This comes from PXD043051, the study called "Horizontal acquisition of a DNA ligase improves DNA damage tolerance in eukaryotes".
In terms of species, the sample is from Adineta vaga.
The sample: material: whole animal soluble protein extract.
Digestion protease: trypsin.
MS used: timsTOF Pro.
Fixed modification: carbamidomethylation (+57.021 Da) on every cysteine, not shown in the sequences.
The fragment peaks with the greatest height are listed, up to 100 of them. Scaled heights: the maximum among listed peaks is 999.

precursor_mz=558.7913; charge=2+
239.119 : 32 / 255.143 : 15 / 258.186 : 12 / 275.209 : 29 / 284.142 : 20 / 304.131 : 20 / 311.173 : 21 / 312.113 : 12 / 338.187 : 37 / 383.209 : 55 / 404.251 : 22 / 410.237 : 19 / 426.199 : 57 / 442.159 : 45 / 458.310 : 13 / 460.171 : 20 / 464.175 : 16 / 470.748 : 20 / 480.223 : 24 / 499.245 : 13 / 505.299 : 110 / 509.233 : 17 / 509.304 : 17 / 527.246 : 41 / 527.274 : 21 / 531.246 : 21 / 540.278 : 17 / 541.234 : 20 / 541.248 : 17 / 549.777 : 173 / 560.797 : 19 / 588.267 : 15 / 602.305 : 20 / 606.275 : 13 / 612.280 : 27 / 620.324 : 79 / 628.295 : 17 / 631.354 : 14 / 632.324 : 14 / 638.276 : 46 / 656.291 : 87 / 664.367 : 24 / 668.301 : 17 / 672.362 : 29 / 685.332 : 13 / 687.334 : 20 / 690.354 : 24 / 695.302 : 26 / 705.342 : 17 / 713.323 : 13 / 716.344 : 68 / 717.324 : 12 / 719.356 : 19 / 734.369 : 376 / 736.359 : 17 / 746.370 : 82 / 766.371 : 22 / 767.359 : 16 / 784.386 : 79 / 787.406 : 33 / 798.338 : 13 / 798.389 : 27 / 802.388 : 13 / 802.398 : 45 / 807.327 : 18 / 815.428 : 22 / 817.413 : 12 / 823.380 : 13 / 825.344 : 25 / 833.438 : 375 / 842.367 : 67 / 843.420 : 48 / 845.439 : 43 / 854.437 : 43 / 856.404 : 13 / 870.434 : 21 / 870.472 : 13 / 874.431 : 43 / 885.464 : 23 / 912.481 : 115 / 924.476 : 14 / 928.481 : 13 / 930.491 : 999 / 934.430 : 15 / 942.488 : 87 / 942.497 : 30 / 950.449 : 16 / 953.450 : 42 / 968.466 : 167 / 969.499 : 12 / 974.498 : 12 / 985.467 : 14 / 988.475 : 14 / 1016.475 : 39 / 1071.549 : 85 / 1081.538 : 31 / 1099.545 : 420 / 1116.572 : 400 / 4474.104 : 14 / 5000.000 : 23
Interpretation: WPVNDTEKK
Confidence in the match: 0.99
Modifications: none | Chemical formula: C50H77N13O16 | Explained intensity: 53% | Order not fixed by the main ion series: none
Fragment matches:
275.209: y2
284.142: b2
311.173: internal PVN
383.209: b3
404.251: y3
426.199: internal PVND
460.171: internal NDTE
480.223: b4-17
505.299: y4
527.246: internal PVNDT
612.280: b5
620.324: y5
656.291: internal PVNDTE
685.332: a6
713.323: b6
734.369: y6
815.428: y7-18
825.344: b7-17
833.438: y7
842.367: b7
912.481: y8-18
930.491: y8
1116.572: prec